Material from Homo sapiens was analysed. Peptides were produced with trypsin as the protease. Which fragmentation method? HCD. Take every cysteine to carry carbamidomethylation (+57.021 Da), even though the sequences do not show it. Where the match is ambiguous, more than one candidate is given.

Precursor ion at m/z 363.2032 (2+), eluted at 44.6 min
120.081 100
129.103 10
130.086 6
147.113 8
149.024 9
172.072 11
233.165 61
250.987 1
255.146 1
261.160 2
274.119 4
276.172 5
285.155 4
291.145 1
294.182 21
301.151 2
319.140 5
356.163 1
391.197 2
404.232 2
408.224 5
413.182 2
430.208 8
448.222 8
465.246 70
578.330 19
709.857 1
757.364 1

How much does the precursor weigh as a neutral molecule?
Neutral mass: 724.392 Da; formula: (m/z − 1.00728) × 2.

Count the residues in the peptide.
Residues: 6.

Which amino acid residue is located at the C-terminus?
Lysine, K.

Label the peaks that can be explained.
120.081,immonium F
129.103,y1-H2O
130.086,y1-NH3
147.113,y1
172.072,internal-GN
233.165,a2
261.160,b2
276.172,y2-H2O
285.155,internal-IGN
294.182,y2
319.140,internal-GNF
391.197,y3-NH3
408.224,y3
448.222,y4-NH3
465.246,y4
578.330,y5

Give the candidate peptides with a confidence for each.
FIGNFK 98%

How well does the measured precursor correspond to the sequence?
The expected m/z is 363.2027, making the error +1.4 ppm.

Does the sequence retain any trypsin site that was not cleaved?
None were missed.